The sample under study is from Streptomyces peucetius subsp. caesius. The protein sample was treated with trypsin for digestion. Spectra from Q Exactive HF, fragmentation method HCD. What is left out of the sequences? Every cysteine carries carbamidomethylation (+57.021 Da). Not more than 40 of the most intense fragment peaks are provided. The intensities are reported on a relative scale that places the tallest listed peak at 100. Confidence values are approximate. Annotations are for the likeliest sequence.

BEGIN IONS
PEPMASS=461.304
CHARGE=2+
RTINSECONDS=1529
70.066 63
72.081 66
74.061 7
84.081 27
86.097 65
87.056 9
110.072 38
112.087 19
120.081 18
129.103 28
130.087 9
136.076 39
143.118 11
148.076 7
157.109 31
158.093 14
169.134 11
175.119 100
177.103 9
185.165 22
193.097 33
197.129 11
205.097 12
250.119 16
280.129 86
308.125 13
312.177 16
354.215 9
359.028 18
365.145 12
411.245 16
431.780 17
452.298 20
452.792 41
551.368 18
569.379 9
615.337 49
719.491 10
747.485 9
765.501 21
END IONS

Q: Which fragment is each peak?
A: [(175.119, "y1 +R"), (569.379, "y5"), (765.501, "y7 +PV"), (452.298, "b4"), (551.368, "b5 +V"), (747.485, "b7 +PV"), (157.109, "y1-H2O"), (158.093, "y1-NH3"), (354.215, "y3-NH3"), (719.491, "a7"), (452.792, "prec-NH3^2"), (70.066, "immonium P"), (72.081, "immonium V"), (112.087, "immonium R-NH3")]

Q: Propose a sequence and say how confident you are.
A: RPVVVPVR (prob. 0.99)

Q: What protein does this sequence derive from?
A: NarK/NasA family nitrate transporter (OGH68_13485, A0ABY6I9F9), residues 428 to 435.